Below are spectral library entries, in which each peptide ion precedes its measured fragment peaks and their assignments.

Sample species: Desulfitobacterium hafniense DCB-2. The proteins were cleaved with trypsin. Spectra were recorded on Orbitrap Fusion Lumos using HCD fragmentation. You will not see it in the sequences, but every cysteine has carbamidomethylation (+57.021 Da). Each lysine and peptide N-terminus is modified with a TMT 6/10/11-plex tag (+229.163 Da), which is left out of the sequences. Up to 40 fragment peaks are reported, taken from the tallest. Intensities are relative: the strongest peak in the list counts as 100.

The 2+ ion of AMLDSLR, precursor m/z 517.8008
660.364 100 b4
375.238 96 y3
175.121 77 y1
230.172 61 whole tag
877.467 61
433.302 56
747.397 52 b5
561.361 50
805.484 48
879.476 37
217.136 36
432.252 31 b2
708.430 27
301.210 27 b1
876.467 26
156.078 25
178.253 25
119.083 23
545.337 22 b3
158.094 22 y1-NH3
110.072 22
173.130 21 int(SL-CO)
116.072 19
544.335 19
230.116 17
245.131 17
273.215 16 a1
376.279 16
195.078 15
734.391 15 y6
481.757 14
805.428 14
729.387 12 b5-H2O
719.400 11 a5
201.125 10 int(SL)
832.486 10
271.179 9 y2-NH3
120.082 9
606.390 9
358.212 8 y3-NH3
Match confidence: near certain

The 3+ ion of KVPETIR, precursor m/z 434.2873
588.361 100
230.173 64 whole tag
175.121 50 y1
546.314 50
445.265 38
456.805 36 b4++
615.352 35 y5
572.365 34
573.868 31
376.280 30
280.223 26
329.758 26
528.303 24
571.865 24
984.591 22
343.756 21 b2++
294.221 20 b1++
344.217 20
507.329 19 b5++
389.254 18 y3
502.287 18
416.239 16
518.319 16
493.331 15
442.807 15
657.420 15
992.606 14
990.612 13
515.308 13
714.421 11 y6
158.094 11 y1-NH3
417.270 10
328.154 10 int(PET)
255.650 9
227.105 9
427.255 8
598.325 7 y5-NH3
187.146 7
429.309 7
617.388 7
Match confidence: near certain

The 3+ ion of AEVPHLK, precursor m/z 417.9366
430.255 100 b2
529.325 97 b3
489.366 60 y2
376.280 42 y1
501.329 22 a3
230.173 18 whole tag
402.260 15 a2
626.426 14 y3
110.072 12 immonium H
301.211 12 b1
235.122 10 int(PH)
313.717 10 y3++
207.126 6 int(PH-CO)
723.480 6 y4
626.379 5 b4
368.226 5
273.215 4 a1
166.063 4
223.158 3 int(HL-CO)
362.244 3 y4++
251.153 3 int(HL)
382.223 3 b5++
318.709 2
763.439 2 b5
331.258 2
175.121 2
528.322 2
429.252 2
331.238 1
162.104 1
218.152 1
386.265 1
735.443 1 a5
176.162 1
567.316 1
359.254 1 y1-NH3
488.325 1
191.131 1
661.412 1
188.162 1
Match confidence: near certain